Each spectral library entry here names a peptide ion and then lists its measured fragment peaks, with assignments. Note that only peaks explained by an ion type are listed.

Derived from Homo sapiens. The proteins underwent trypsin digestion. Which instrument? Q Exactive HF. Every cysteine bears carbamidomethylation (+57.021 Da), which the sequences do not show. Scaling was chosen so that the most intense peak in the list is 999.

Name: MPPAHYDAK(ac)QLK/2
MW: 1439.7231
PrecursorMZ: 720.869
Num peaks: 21
104.054 616 imm M
110.071 159 imm H
126.092 700 imm K(ac)-17
129.102 264 y1-18
136.076 105 imm Y
147.113 201 y1
201.106 458 a2
229.100 156 b2
260.197 161 y2
266.150 102 PPA internal
306.156 107 PAH internal
308.143 177 b3-18
326.153 229 b3
403.206 103 PPAH internal
522.777 254 y8^2+
606.822 271 y10^2+
629.397 306 y5
655.348 999 y11^2+
907.487 357 y7
1044.544 245 y8
1212.647 849 y10
How sure: near certain

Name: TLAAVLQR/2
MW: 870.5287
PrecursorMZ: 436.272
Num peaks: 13
72.081 71 imm V
74.061 110 a1
84.045 69 imm Q-17
86.097 213 imm L/I
101.071 126 imm Q
175.119 78 y1
187.144 999 a2
197.129 68 b2-18
215.139 184 b2
416.260 92 y3
515.329 57 y4
586.361 117 y5
657.406 256 y6
How sure: near certain

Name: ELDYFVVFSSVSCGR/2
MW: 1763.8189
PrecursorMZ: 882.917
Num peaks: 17
136.076 620 imm Y
215.138 143 a2
225.123 142 b2-18
311.139 152 YF internal
340.151 240 b3-18
358.159 352 b3
426.166 178 DYF internal
479.202 279 y4
521.233 198 b4
578.276 169 y5
650.282 183 b5-18
665.304 304 y6
752.334 430 y7
899.404 936 y8
998.475 999 y9
1097.538 520 y10
1244.595 411 y11
How sure: near certain